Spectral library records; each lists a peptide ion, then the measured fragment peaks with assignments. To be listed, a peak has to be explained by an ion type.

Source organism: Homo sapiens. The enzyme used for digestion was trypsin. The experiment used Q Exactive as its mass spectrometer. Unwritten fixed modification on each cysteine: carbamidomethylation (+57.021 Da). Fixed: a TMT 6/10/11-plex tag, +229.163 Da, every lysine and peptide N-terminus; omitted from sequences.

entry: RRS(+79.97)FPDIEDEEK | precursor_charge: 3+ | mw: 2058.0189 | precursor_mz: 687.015
peak;Mass;RA;Ion
1;112.086;60;imm R-17
2;120.081;97;imm F
3;230.170;1000;tag ion
4;271.689;95;b2^2
5;306.199;183;b3-98^2
6;376.275;451;y1
7;379.734;58;b4-98^2
8;386.271;138;b1
9;485.774;274;b6-98^2
10;505.317;270;y2
11;534.762;69;b6^2
12;616.348;162;y3-18
13;634.360;332;y3
14;664.348;68;b9-98^2
15;664.847;91;b9-98^2 iso1
16;749.386;224;y4
17;860.417;72;y5-18
18;878.430;139;y5
19;991.510;189;y6
Confidence: 99%

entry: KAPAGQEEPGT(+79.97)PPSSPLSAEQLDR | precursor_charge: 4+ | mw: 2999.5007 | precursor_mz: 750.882
peak;Mass;RA;Ion
1;155.081;54;PG internal
2;157.097;60;PS-28 internal
3;158.092;52;y1-17
4;159.076;52;SA internal
5;167.081;60;PS-18 internal
6;175.119;313;y1
7;183.149;143;PL-28 internal
8;185.092;75;PS internal
9;211.144;56;PL internal
10;230.170;537;tag ion
11;329.735;75;b2^2
12;413.781;111;b4^2
13;442.292;128;b5^2
14;506.321;328;b6^2
15;531.288;110;y4
16;570.842;663;b7^2
17;587.428;177;b1
18;635.363;1000;b8^2
19;658.464;121;b2
20;660.329;65;y5
21;683.891;65;b9^2
22;698.857;59;y13^2
23;712.401;118;b10^2
24;731.367;96;y6
25;753.918;209;b11-98^2
26;818.398;372;y7
27;883.578;54;b5
28;931.482;134;y8
29;1011.636;68;b6
30;1028.535;374;y9
31;1115.564;94;y10
32;1202.601;128;y11
33;1269.722;87;b8
34;1299.653;228;y12
Confidence: 99%